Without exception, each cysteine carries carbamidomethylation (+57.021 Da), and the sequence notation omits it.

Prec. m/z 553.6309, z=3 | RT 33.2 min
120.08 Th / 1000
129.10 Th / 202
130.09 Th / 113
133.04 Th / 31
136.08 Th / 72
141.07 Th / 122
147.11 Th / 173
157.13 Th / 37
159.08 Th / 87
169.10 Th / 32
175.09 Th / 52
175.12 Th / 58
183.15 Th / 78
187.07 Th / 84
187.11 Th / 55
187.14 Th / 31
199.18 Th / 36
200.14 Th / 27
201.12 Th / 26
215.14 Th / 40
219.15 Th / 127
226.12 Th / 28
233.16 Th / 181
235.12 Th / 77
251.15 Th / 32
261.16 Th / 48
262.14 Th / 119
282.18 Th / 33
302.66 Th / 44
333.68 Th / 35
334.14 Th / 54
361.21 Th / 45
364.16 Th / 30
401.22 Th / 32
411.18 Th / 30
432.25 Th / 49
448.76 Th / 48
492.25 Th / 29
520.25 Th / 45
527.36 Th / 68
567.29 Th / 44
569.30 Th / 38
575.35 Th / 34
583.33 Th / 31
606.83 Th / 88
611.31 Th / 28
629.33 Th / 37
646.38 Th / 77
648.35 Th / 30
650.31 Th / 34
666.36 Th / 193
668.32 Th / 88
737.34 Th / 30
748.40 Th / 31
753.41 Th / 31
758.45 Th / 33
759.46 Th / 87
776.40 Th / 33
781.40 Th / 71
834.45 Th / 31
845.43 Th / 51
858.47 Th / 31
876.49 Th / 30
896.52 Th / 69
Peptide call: ADFITSQHLATLVDK
Match confidence: 99%
Theoretical neutral mass: 1657.8675 Da
Error: +2.0 ppm
Bond coverage: 9 of 14
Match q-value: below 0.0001
Taxon: Echinococcus multilocularis
Measured neutral mass: 1657.871 Da
Order not shown by the fragments: A1-D2, T5-Q7, A10-L12
Fragment assignments:
mz,ion
120.08,immonium F
129.10,y1-H2O
130.09,y1-NH3
147.11,y1
159.08,a2
187.07,b2
187.14,internal-IT-CO
215.14,internal-IT
233.16,internal-FI-CO
251.15,internal-HL
261.16,internal-FI
262.14,y2
334.14,b3
361.21,y3
448.76,y8^2
606.83,y11^2
646.38,y6
759.46,y7
896.52,y8

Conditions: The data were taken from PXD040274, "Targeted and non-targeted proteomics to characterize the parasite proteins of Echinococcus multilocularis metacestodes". Sample organism: Echinococcus multilocularis. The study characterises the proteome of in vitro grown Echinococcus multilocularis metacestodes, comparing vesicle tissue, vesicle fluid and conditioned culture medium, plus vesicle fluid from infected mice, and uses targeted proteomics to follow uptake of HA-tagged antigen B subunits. Recorded for this sample: material: metacestode vesicle tissue; method: nanoLC C18, Q Exactive, data-dependent label-free. The proteins had been digested by trypsin. The peptide ions were fragmented by HCD.